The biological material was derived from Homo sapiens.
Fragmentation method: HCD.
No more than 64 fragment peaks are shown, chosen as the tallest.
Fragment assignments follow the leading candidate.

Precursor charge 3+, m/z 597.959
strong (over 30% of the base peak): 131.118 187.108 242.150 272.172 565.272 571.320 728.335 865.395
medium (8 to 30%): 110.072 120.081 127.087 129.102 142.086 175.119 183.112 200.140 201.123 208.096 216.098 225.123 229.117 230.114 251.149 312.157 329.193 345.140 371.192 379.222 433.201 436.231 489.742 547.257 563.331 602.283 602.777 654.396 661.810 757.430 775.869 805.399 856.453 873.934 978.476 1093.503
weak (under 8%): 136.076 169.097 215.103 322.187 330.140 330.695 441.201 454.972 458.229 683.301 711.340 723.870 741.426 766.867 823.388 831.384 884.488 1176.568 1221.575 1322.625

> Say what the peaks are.
ion	m/z
y(1)	175.119
y(2)	322.187
y(3)	436.231
y(4)	565.272
y(5)	728.335
y(6)	865.395
y(6)++	433.201
y(7)	978.476
y(7)++	489.742
y(8)	1093.503
y(8)++	547.257
y(9)	1221.575
y(10)	1322.625
y(10)++	661.810
y(11)++	711.340
y(12)++	775.869
b(2)	242.150
b(3)	371.192
y(9)-H2O++	602.283
y(9)-NH3++	602.777
y(12)-H2O++	766.867
y(13)-NH3++	831.384
b(2)-NH3	225.123
int VT-H2O	183.112
int VT	201.123
int EV	229.117
int TQ	230.114
int LH	251.149
int TQD	345.140
immonium H	110.072
immonium F	120.081
immonium Y	136.076

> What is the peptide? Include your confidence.
LQEVTQDLHYENFR
Probability: 0.99

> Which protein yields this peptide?
Septin-2 (SEPTIN2, Q15019), residues 287 to 300.

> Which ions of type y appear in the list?
y1, y2, y3, y4, y5, y6, y7, y8, y9, y10, y11 and y12.

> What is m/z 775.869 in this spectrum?
The ion observed at m/z 775.869 is y(12)++. It represents the last 12 residues (EVTQDLHYENFR), charge 2+.